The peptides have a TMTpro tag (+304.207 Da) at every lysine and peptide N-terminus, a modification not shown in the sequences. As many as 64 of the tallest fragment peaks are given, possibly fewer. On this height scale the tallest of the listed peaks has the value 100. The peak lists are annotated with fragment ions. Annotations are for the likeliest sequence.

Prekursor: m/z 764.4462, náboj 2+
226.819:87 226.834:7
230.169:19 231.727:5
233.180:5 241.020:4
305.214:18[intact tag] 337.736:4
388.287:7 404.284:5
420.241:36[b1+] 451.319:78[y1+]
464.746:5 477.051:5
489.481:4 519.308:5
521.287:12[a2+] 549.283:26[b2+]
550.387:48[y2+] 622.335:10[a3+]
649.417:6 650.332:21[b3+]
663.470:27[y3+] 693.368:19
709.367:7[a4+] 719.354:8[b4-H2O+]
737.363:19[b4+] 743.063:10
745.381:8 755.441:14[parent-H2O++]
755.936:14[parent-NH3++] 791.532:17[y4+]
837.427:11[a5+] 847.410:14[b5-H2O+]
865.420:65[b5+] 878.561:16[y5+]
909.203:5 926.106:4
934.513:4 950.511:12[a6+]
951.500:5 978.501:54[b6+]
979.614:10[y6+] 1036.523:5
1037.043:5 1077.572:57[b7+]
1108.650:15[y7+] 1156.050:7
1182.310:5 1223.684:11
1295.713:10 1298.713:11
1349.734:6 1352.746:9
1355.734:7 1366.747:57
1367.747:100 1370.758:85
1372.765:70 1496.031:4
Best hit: DQ(deam)TSQIVK, 99%
Modifications: deamidation on Q2
Elemental formula: C54[13C]14H116N12[15N]4O22
Theoretical neutral mass: 1526.8801 Da
Matched intensity: 50%
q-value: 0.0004
Protein's organism: Bdellovibrio bacteriovorus
Order not fixed by the main ion series: none

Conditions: Protease: trypsin. Instrument | Orbitrap Fusion Lumos.